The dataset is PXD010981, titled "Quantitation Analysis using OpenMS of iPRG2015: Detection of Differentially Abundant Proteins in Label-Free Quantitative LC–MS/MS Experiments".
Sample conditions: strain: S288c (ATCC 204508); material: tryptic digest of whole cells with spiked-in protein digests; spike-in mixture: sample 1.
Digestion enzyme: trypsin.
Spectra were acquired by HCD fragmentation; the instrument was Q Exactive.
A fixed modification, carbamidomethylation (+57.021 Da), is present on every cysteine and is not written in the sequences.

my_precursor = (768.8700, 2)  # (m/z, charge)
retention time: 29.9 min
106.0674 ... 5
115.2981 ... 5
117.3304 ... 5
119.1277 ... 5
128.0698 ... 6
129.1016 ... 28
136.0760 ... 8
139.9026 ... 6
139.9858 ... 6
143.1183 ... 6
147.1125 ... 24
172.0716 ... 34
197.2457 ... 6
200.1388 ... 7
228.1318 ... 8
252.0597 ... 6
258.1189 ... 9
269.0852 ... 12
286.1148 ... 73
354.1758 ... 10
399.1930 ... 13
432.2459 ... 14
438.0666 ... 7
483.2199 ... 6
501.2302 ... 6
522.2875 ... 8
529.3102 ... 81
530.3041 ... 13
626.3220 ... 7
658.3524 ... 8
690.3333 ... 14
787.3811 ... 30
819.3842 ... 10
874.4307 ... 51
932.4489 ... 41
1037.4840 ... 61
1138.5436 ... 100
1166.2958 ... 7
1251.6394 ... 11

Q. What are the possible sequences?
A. NGNITYSEEPREK - confident, 99%

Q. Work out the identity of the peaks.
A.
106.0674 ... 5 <?>
115.2981 ... 5 <?>
117.3304 ... 5 <?>
119.1277 ... 5 <?>
128.0698 ... 6 <?>
129.1016 ... 28 <y1-H2O>
136.0760 ... 8 <imm. Y>
139.9026 ... 6 <?>
139.9858 ... 6 <?>
143.1183 ... 6 <?>
147.1125 ... 24 <y1>
172.0716 ... 34 <b2>
197.2457 ... 6 <?>
200.1388 ... 7 <?>
228.1318 ... 8 <?>
252.0597 ... 6 <?>
258.1189 ... 9 <a3>
269.0852 ... 12 <b3-NH3>
286.1148 ... 73 <b3>
354.1758 ... 10 <?>
399.1930 ... 13 <b4>
432.2459 ... 14 <?>
438.0666 ... 7 <?>
483.2199 ... 6 <b5-NH3>
501.2302 ... 6 <?>
522.2875 ... 8 <?>
529.3102 ... 81 <y4>
530.3041 ... 13 <?>
626.3220 ... 7 <y10 2+>
658.3524 ... 8 <y5>
690.3333 ... 14 <?>
787.3811 ... 30 <y6>
819.3842 ... 10 <?>
874.4307 ... 51 <y7>
932.4489 ... 41 <?>
1037.4840 ... 61 <y8>
1138.5436 ... 100 <y9>
1166.2958 ... 7 <?>
1251.6394 ... 11 <y10>

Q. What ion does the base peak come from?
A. At m/z 1138.5436: y9, corresponding to the last 9 residues (TYSEEPREK), charge 1+.

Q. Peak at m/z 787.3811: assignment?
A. The m/z 787.3811 peak is y6, meaning the last 6 residues (EEPREK), charge 1+.